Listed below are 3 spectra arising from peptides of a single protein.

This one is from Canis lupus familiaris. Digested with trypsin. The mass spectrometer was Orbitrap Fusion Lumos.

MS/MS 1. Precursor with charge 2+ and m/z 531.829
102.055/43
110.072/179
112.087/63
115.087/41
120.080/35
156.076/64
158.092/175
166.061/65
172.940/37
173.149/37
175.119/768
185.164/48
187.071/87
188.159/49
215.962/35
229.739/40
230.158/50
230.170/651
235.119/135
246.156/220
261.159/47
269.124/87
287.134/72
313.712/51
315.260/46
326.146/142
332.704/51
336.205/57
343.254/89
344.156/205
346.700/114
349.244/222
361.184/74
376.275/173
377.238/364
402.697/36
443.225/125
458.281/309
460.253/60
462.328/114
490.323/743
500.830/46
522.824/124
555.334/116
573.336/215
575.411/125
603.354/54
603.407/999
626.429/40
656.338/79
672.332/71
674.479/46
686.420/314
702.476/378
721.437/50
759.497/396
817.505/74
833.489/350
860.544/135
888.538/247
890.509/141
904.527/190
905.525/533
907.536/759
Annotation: 102.055 imm(E), 112.087 imm(R-NH3), 120.080 imm(F), 158.092 y1-NH3, 175.119 y1, 187.071 internal GE, 230.170 intact tag, 287.134 y2-NH3, 344.156 y3-NH3, 349.244 a1, 361.184 y3, 377.238 b1, 443.225 y4-NH3, 460.253 y4, 462.328 a2, 490.323 b2, 522.824 parent-H2O++, 573.336 y5, 575.411 a3, 603.407 b3, 674.479 a4, 686.420 y6, 702.476 b4, 759.497 b5, 860.544 a6, 888.538 b6
Best candidate: [TMT6plex]-FLLVGER
Estimated confidence: high, 99%

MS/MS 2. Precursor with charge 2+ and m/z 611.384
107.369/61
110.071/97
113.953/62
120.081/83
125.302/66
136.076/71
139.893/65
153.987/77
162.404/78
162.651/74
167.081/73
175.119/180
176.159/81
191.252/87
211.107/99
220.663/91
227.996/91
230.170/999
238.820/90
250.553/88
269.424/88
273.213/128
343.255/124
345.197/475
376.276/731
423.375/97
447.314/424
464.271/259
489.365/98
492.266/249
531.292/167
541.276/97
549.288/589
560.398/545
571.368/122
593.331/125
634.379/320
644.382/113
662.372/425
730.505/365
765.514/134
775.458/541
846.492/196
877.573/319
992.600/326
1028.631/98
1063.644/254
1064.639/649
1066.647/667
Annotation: 120.081 imm(F), 230.170 intact tag, 345.197 b1, 376.276 y1, 447.314 y2, 464.271 a2, 492.266 b2, 549.288 b3, 560.398 y3, 634.379 a4, 662.372 b4, 730.505 y5, 775.458 b5, 846.492 b6, 877.573 y6
Best candidate: [TMT6plex]-DFGILAK[TMT6plex]
Estimated confidence: high, 99%

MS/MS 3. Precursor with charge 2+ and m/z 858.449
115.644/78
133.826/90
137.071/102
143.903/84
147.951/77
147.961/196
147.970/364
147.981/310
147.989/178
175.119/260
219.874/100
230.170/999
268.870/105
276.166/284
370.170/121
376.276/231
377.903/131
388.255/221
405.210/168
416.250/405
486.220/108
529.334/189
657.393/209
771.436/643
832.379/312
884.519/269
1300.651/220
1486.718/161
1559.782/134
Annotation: 175.119 y1, 230.170 intact tag, 276.166 y2, 388.255 a1, 405.210 y3, 416.250 b1, 529.334 b2, 657.393 b3, 771.436 b4, 832.379 y7, 884.519 b5, 1300.651 y11
Best candidate: [TMT6plex]-WLQNIPSQDETR
Estimated confidence: high, 99%

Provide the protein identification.
Kinetochore associated 1 (KNTC1, A0A8C0PTK0).